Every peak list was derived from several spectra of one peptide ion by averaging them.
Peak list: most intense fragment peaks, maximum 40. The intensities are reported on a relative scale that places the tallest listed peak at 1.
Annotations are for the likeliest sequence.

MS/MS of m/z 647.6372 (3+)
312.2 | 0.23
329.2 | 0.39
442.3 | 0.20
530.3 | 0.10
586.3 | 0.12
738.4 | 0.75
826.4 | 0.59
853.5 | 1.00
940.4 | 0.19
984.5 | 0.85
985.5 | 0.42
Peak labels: 738.4 [y_8], 853.5 [y_9 +D], 984.5 [y_10 +M], 329.2 [b_3 +EAQ], 826.4 [b_9], 530.3 [y_6-H2O], 312.2 [b_3-NH3], 940.4 [b_10-NH3], 985.5 [y_10 13C]
Suggested sequence: EAQPAGNSAMMDAL[Label:13C(6)]AAAMGK
Chance of being right: 90%
Other candidates: nothing close
Modifications: a heavy SILAC label on L14 | Formula: C72[13C]6H131N23O28S3 | Calculated mass: 1939.8897 Da | Explained intensity: 93% | Protein's organism: Escherichia coli | Residues whose order the peaks leave open: E1-Q3, P4-A9, A13-K20

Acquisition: The analysed material came from Escherichia coli. MS2 fragmentation method: HCD. Fragment tolerance: 0.5 m/z.